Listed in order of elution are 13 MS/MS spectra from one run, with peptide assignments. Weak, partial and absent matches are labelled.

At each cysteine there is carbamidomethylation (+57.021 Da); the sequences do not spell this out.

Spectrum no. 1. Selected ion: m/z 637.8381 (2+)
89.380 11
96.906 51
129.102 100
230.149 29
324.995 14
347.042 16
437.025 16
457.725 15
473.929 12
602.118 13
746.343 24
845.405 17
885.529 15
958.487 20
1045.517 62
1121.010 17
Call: TKSIVNADAEAR 90%
Chemical formula: C52H91N17O20; Monoisotopic mass: 1273.6626 Da; Share of listed intensity explained: 35%; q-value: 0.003; Order taken from the database: T1-K2, N6-R12
Fragment assignments:
89.380 11 none
96.906 51 none
129.102 100 none
230.149 29 b2+
324.995 14 none
347.042 16 none
437.025 16 none
457.725 15 none
473.929 12 none
602.118 13 none
746.343 24 y7+
845.405 17 y8+
885.529 15 none
958.487 20 y9+
1045.517 62 y10+
1121.010 17 none

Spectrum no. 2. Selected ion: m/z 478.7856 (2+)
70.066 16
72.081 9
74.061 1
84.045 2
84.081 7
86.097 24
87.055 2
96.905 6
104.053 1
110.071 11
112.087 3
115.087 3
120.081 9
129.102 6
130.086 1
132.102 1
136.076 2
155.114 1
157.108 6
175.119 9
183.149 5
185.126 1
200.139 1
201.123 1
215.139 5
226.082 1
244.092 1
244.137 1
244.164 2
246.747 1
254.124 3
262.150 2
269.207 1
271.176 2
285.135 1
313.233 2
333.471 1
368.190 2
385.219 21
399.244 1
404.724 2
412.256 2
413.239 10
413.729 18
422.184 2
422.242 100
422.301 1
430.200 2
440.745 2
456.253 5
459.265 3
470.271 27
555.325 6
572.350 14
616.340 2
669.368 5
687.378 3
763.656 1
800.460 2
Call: unknown

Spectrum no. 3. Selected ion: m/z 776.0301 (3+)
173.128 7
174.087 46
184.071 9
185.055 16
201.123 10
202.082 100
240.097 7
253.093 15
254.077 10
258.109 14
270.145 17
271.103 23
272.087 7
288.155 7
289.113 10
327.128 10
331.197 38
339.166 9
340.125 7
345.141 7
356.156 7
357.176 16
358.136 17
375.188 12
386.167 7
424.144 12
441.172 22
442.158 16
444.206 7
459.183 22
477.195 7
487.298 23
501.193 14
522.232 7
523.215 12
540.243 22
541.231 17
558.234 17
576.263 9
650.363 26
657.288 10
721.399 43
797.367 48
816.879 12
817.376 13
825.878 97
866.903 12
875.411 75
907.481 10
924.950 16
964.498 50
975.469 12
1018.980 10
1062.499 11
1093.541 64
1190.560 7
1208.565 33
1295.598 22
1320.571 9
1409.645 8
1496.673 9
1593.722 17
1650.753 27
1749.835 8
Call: unidentified

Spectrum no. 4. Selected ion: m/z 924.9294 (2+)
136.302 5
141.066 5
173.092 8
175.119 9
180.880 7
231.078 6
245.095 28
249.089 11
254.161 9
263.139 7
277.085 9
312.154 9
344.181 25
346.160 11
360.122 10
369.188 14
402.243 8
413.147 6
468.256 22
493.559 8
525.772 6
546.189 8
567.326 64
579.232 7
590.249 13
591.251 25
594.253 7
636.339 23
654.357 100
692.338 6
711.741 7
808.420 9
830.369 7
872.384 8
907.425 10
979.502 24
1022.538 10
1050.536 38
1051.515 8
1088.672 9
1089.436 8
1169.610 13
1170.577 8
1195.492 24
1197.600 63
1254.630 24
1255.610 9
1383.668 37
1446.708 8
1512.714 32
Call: RPDVVSPGGNAYGQEMTA 90%
Chemical formula: C77H121N23O28S; Monoisotopic mass: 1847.8472 Da; Share of listed intensity explained: 43%; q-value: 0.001; Order taken from the database: R1-P2, P7-G8, G9-N10, Y12-A18
Fragment assignments:
136.302 5 none
141.066 5 none
173.092 8 y2-H2O+
175.119 9 none
180.880 7 none
231.078 6 none
245.095 28 none
249.089 11 none
254.161 9 b2+
263.139 7 none
277.085 9 none
312.154 9 int. PDV
344.181 25 none
346.160 11 none
360.122 10 none
369.188 14 b3+
402.243 8 none
413.147 6 none
468.256 22 b4+
493.559 8 none
525.772 6 b11++
546.189 8 none
567.326 64 b5+
579.232 7 none
590.249 13 none
591.251 25 none
594.253 7 none
636.339 23 b6-H2O+
654.357 100 b6+
692.338 6 none
711.741 7 none
808.420 9 b8+
830.369 7 none
872.384 8 none
907.425 10 none
979.502 24 b10+
1022.538 10 a11+
1050.536 38 b11+
1051.515 8 none
1088.672 9 none
1089.436 8 none
1169.610 13 none
1170.577 8 none
1195.492 24 y12+
1197.600 63 none
1254.630 24 none
1255.610 9 none
1383.668 37 none
1446.708 8 none
1512.714 32 none

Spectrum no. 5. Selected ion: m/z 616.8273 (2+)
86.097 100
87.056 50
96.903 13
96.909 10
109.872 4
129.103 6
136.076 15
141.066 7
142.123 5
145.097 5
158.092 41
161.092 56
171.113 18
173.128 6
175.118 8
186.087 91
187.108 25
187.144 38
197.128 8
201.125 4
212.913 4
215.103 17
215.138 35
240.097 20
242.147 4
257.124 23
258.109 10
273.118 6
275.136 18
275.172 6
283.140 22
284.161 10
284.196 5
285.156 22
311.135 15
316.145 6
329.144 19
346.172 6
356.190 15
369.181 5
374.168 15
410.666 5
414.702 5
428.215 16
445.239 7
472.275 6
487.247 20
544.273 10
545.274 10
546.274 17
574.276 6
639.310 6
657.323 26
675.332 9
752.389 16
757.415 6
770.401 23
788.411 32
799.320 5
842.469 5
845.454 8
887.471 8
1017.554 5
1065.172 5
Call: ITSNASTIVANAA 99%
Chemical formula: C51H89N15O20; Monoisotopic mass: 1231.6408 Da; Share of listed intensity explained: 70%; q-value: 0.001; Order taken from the database: I1-T2, S3-A5
Fragment assignments:
86.097 100 imm. L/I
87.056 50 imm. N
96.903 13 none
96.909 10 none
109.872 4 none
129.103 6 none
136.076 15 none
141.066 7 none
142.123 5 none
145.097 5 none
158.092 41 int. NA-CO
161.092 56 y2+
171.113 18 int. VA
173.128 6 none
175.118 8 none
186.087 91 int. NA
187.108 25 none
187.144 38 a2+
197.128 8 b2-H2O+
201.125 4 none
212.913 4 none
215.103 17 none
215.138 35 b2+
240.097 20 none
242.147 4 none
257.124 23 y3-H2O+
258.109 10 y3-NH3+
273.118 6 int. SNA
275.136 18 y3+
275.172 6 none
283.140 22 none
284.161 10 b3-H2O+
284.196 5 int. IVA
285.156 22 int. VAN
311.135 15 none
316.145 6 none
329.144 19 y4-NH3+
346.172 6 y4+
356.190 15 int. VANA
369.181 5 none
374.168 15 int. TSNA
410.666 5 none
414.702 5 none
428.215 16 y5-NH3+
445.239 7 y5+
472.275 6 none
487.247 20 b5+
544.273 10 none
545.274 10 none
546.274 17 none
574.276 6 b6+
639.310 6 none
657.323 26 b7-H2O+
675.332 9 b7+
752.389 16 none
757.415 6 none
770.401 23 b8-H2O+
788.411 32 b8+
799.320 5 none
842.469 5 none
845.454 8 none
887.471 8 b9+
1017.554 5 none
1065.172 5 none

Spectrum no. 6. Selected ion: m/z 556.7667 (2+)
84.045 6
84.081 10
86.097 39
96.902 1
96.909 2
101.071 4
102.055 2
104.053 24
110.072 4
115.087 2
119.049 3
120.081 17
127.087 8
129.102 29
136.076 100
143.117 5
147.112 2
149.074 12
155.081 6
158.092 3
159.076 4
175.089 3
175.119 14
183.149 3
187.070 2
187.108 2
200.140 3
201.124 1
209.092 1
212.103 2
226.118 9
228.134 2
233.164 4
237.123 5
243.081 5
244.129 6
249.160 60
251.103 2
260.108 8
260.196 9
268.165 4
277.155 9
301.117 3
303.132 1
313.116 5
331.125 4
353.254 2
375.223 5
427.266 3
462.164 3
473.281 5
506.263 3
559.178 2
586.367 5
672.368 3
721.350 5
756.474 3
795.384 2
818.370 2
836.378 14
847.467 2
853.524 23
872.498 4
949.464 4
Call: YLDGSAMDKL 85% / anything else 15%
Chemical formula: C48H77N11O17S; Monoisotopic mass: 1111.5220 Da; Share of listed intensity explained: 56%; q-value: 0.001; Order taken from the database: G4-A6, K9-L10
Fragment assignments:
84.045 6 none
84.081 10 imm. K-NH3
86.097 39 imm. L/I
96.902 1 none
96.909 2 none
101.071 4 none
102.055 2 none
104.053 24 imm. M
110.072 4 none
115.087 2 none
119.049 3 none
120.081 17 none
127.087 8 none
129.102 29 none
136.076 100 imm. Y
143.117 5 none
147.112 2 none
149.074 12 none
155.081 6 none
158.092 3 none
159.076 4 int. SA
175.089 3 none
175.119 14 none
183.149 3 none
187.070 2 none
187.108 2 none
200.140 3 none
201.124 1 none
209.092 1 none
212.103 2 none
226.118 9 none
228.134 2 none
233.164 4 none
237.123 5 none
243.081 5 none
244.129 6 int. DK
249.160 60 a2+
251.103 2 none
260.108 8 none
260.196 9 y2+
268.165 4 none
277.155 9 b2+
301.117 3 none
303.132 1 none
313.116 5 none
331.125 4 int. DGSA
353.254 2 none
375.223 5 y3+
427.266 3 none
462.164 3 none
473.281 5 none
506.263 3 y4+
559.178 2 none
586.367 5 none
672.368 3 none
721.350 5 y7+
756.474 3 none
795.384 2 none
818.370 2 y8-H2O+
836.378 14 y8+
847.467 2 none
853.524 23 none
872.498 4 none
949.464 4 y9+

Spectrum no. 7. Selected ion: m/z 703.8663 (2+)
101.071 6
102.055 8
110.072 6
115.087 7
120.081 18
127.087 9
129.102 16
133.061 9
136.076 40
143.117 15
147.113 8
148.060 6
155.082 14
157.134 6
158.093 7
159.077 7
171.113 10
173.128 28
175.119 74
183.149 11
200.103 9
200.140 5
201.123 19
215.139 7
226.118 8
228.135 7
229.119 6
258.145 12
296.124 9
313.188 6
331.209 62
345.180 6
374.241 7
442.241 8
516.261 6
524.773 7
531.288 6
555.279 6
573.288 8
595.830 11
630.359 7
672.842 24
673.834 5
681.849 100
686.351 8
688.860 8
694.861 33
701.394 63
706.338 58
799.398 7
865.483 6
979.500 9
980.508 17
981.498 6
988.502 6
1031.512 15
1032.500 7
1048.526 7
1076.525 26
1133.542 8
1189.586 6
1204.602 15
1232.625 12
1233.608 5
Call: SLGTPIEAVGEGVR + a sodium ion in place of a proton (+21.982 Da) (site open) 40% / anything else 60%
Fragment assignments:
101.071 6 none
102.055 8 imm. E
110.072 6 none
115.087 7 none
120.081 18 none
127.087 9 none
129.102 16 none
133.061 9 none
136.076 40 none
143.117 15 none
147.113 8 none
148.060 6 none
155.082 14 none
157.134 6 none
158.093 7 y1-NH3+
159.077 7 none
171.113 10 none
173.128 28 a2+
175.119 74 y1+
183.149 11 none
200.103 9 none
200.140 5 none
201.123 19 b2+
215.139 7 none
226.118 8 none
228.135 7 int. AVG
229.119 6 none
258.145 12 b3+
296.124 9 none
313.188 6 none
331.209 62 y3+
345.180 6 none
374.241 7 none
442.241 8 y4-H2O+
516.261 6 y10-NH3++
524.773 7 y10++
531.288 6 none
555.279 6 none
573.288 8 none
595.830 11 none
630.359 7 none
672.842 24 none
673.834 5 none
681.849 100 none
686.351 8 none
688.860 8 none
694.861 33 precursor-H2O++
701.394 63 none
706.338 58 none
799.398 7 none
865.483 6 none
979.500 9 none
980.508 17 none
981.498 6 none
988.502 6 none
1031.512 15 y10-NH3+
1032.500 7 none
1048.526 7 a11+
1076.525 26 b11+
1133.542 8 b12+
1189.586 6 y12-NH3+
1204.602 15 none
1232.625 12 none
1233.608 5 none

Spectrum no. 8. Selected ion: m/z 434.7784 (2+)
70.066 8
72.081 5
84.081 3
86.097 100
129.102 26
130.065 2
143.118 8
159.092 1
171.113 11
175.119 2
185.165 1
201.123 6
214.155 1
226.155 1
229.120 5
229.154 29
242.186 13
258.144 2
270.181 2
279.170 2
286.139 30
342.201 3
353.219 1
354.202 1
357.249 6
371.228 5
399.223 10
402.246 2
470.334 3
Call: LGDILKPL 98%
Chemical formula: C41H73N9O11; Monoisotopic mass: 867.5430 Da; Share of listed intensity explained: 84%; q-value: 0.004; Order taken from the database: L1-G2, P7-L8
Fragment assignments:
70.066 8 imm. P
72.081 5 none
84.081 3 imm. K-NH3
86.097 100 imm. L/I
129.102 26 none
130.065 2 none
143.118 8 a2+
159.092 1 none
171.113 11 b2+
175.119 2 none
185.165 1 none
201.123 6 int. DI-CO
214.155 1 none
226.155 1 int. KP
229.120 5 int. DI
229.154 29 y2+
242.186 13 int. LK
258.144 2 a3+
270.181 2 none
279.170 2 none
286.139 30 b3+
342.201 3 int. DIL
353.219 1 none
354.202 1 none
357.249 6 y3+
371.228 5 a4+
399.223 10 b4+
402.246 2 none
470.334 3 y4+

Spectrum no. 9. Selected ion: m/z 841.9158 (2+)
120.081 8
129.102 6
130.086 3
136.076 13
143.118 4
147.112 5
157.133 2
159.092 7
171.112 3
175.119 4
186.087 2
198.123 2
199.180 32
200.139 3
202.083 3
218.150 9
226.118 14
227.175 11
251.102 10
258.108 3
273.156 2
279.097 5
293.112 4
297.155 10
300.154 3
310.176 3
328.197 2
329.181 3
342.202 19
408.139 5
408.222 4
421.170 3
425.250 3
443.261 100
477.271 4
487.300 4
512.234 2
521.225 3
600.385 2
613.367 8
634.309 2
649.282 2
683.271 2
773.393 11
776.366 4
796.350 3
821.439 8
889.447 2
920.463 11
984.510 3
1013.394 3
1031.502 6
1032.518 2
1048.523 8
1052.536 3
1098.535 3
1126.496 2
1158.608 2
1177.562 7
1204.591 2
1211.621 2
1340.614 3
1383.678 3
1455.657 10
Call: not identified

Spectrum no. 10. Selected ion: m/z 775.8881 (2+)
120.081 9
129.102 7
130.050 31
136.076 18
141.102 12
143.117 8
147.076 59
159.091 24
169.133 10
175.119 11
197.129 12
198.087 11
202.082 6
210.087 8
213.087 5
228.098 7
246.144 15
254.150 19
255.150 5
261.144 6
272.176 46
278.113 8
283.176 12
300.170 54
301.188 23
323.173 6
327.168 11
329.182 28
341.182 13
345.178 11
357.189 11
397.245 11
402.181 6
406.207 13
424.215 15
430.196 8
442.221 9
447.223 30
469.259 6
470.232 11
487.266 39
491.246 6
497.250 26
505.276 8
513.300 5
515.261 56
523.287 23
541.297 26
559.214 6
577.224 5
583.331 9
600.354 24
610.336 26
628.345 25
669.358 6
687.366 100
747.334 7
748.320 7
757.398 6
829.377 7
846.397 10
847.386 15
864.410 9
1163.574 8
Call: ETYNSLGVPVGSTVQ 90%
Chemical formula: C67H107N17O25; Monoisotopic mass: 1549.7624 Da; Share of listed intensity explained: 36%; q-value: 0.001; Order taken from the database: E1-V8, P9-V10, G11-T13
Fragment assignments:
120.081 9 none
129.102 7 none
130.050 31 y1-NH3+
136.076 18 imm. Y
141.102 12 none
143.117 8 none
147.076 59 y1+
159.091 24 none
169.133 10 none
175.119 11 none
197.129 12 none
198.087 11 none
202.082 6 none
210.087 8 none
213.087 5 b2-H2O+
228.098 7 none
246.144 15 y2+
254.150 19 int. GVP
255.150 5 none
261.144 6 none
272.176 46 none
278.113 8 none
283.176 12 none
300.170 54 none
301.188 23 none
323.173 6 none
327.168 11 none
329.182 28 y3-H2O+
341.182 13 int. PVGS
345.178 11 int. VGST
357.189 11 none
397.245 11 none
402.181 6 none
406.207 13 none
424.215 15 none
430.196 8 none
442.221 9 none
447.223 30 none
469.259 6 none
470.232 11 none
487.266 39 none
491.246 6 y5+
497.250 26 none
505.276 8 none
513.300 5 none
515.261 56 none
523.287 23 none
541.297 26 int. PVGSTV
559.214 6 none
577.224 5 b5-H2O+
583.331 9 none
600.354 24 none
610.336 26 none
628.345 25 none
669.358 6 y7-H2O+
687.366 100 y7+
747.334 7 b7-H2O+
748.320 7 b7-NH3+
757.398 6 none
829.377 7 none
846.397 10 b8-H2O+
847.386 15 b8-NH3+
864.410 9 b8+
1163.574 8 none

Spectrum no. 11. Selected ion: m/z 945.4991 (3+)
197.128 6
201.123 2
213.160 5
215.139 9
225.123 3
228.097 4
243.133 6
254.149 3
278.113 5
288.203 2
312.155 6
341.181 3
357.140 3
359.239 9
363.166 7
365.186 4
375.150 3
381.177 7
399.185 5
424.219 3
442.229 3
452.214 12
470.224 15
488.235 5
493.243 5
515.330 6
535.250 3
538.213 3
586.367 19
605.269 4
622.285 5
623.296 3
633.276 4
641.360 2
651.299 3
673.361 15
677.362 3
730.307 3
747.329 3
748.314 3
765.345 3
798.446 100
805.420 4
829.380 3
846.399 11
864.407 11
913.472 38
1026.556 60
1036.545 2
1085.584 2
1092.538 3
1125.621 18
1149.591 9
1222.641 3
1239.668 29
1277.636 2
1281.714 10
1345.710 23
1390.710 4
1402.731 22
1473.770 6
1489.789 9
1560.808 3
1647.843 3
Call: VLN(+0.98)GLKETYNSLGVPVGSTVQAIQAM(+15.99)K 65% / VLNGLKETYN(+0.98)SLGVPVGSTVQAIQAM(+15.99)K 20% / anything else 15%
Positional isomers that this scan does not fully resolve.
Fragment assignments for the first candidate:
197.128 6 none
201.123 2 none
213.160 5 b2+
215.139 9 none
225.123 3 none
228.097 4 none
243.133 6 none
254.149 3 none
278.113 5 none
288.203 2 none
312.155 6 none
341.181 3 none
357.140 3 none
359.239 9 none
363.166 7 none
365.186 4 y3+
375.150 3 none
381.177 7 none
399.185 5 none
424.219 3 none
442.229 3 none
452.214 12 none
470.224 15 none
488.235 5 none
493.243 5 y4+
515.330 6 none
535.250 3 none
538.213 3 none
586.367 19 none
605.269 4 none
622.285 5 none
623.296 3 none
633.276 4 none
641.360 2 y13-CH4SO++
651.299 3 none
673.361 15 y13++
677.362 3 y6+
730.307 3 none
747.329 3 none
748.314 3 none
765.345 3 none
798.446 100 none
805.420 4 y7+
829.380 3 none
846.399 11 none
864.407 11 none
913.472 38 none
1026.556 60 none
1036.545 2 none
1085.584 2 none
1092.538 3 none
1125.621 18 none
1149.591 9 y11+
1222.641 3 none
1239.668 29 none
1277.636 2 none
1281.714 10 y13-CH4SO+
1345.710 23 y13+
1390.710 4 b13+
1402.731 22 none
1473.770 6 none
1489.789 9 b14+
1560.808 3 none
1647.843 3 none

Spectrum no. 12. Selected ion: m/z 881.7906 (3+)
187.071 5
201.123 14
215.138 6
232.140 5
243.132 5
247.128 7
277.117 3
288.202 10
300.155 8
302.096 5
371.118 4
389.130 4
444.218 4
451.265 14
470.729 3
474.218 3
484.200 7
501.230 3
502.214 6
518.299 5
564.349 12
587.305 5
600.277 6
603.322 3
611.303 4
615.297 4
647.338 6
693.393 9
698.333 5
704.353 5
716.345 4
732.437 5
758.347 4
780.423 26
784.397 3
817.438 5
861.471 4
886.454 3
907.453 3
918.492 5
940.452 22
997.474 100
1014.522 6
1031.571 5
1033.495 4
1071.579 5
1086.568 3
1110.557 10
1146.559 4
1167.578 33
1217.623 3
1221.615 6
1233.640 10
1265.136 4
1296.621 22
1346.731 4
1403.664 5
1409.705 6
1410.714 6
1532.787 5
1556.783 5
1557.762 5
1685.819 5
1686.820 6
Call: LSN(+0.98)GEITLKEFIEALGCSELYQK 60% / anything else 40%
Fragment assignments:
187.071 5 none
201.123 14 b2+
215.138 6 none
232.140 5 none
243.132 5 none
247.128 7 none
277.117 3 none
288.202 10 none
300.155 8 none
302.096 5 none
371.118 4 none
389.130 4 none
444.218 4 none
451.265 14 none
470.729 3 none
474.218 3 a5+
484.200 7 b5-H2O+
501.230 3 none
502.214 6 b5+
518.299 5 none
564.349 12 none
587.305 5 a6+
600.277 6 none
603.322 3 none
611.303 4 none
615.297 4 b6+
647.338 6 none
693.393 9 none
698.333 5 b7-H2O+
704.353 5 none
716.345 4 b7+
732.437 5 none
758.347 4 none
780.423 26 none
784.397 3 none
817.438 5 none
861.471 4 none
886.454 3 none
907.453 3 none
918.492 5 none
940.452 22 none
997.474 100 none
1014.522 6 none
1031.571 5 none
1033.495 4 none
1071.579 5 none
1086.568 3 b10+
1110.557 10 none
1146.559 4 none
1167.578 33 none
1217.623 3 none
1221.615 6 none
1233.640 10 b11+
1265.136 4 none
1296.621 22 none
1346.731 4 b12+
1403.664 5 none
1409.705 6 none
1410.714 6 none
1532.787 5 none
1556.783 5 none
1557.762 5 y13+
1685.819 5 none
1686.820 6 y14+

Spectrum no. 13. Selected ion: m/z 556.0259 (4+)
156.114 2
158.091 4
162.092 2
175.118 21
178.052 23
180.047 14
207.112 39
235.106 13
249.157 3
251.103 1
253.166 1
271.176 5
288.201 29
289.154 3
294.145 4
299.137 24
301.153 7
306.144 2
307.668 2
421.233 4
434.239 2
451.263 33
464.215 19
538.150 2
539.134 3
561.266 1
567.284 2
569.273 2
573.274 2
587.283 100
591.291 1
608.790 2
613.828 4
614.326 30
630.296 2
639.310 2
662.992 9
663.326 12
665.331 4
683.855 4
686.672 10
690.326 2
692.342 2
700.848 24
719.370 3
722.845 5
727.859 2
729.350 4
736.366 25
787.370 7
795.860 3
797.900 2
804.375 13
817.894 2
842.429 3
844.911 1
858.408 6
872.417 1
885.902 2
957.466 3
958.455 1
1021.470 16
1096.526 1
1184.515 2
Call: IM(+15.99)IGTYALSAGYYDAYYLR via the M+1 peak 85% / anything else 15%
Chemical formula: C104H150N22O30S; Monoisotopic mass: 2219.0609 Da; Share of listed intensity explained: 22%; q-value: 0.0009; Order taken from the database: I1-A15
Fragment assignments:
156.114 2 none
158.091 4 y1-NH3+
162.092 2 none
175.118 21 y1+
178.052 23 none
180.047 14 none
207.112 39 none
235.106 13 none
249.157 3 none
251.103 1 none
253.166 1 none
271.176 5 y2-NH3+
288.201 29 y2+
289.154 3 none
294.145 4 none
299.137 24 none
301.153 7 none
306.144 2 none
307.668 2 y4++
421.233 4 none
434.239 2 y3-NH3+
451.263 33 y3+
464.215 19 none
538.150 2 none
539.134 3 none
561.266 1 none
567.284 2 none
569.273 2 none
573.274 2 none
587.283 100 none
591.291 1 none
608.790 2 none
613.828 4 none
614.326 30 y4+
630.296 2 none
639.310 2 none
662.992 9 none
663.326 12 none
665.331 4 none
683.855 4 none
686.672 10 none
690.326 2 none
692.342 2 none
700.848 24 none
719.370 3 none
722.845 5 none
727.859 2 none
729.350 4 none
736.366 25 none
787.370 7 none
795.860 3 none
797.900 2 none
804.375 13 none
817.894 2 none
842.429 3 none
844.911 1 none
858.408 6 none
872.417 1 none
885.902 2 none
957.466 3 none
958.455 1 none
1021.470 16 none
1096.526 1 none
1184.515 2 none

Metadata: Cleaved with trypsin. MS instrument: Q Exactive | fragmentation: HCD.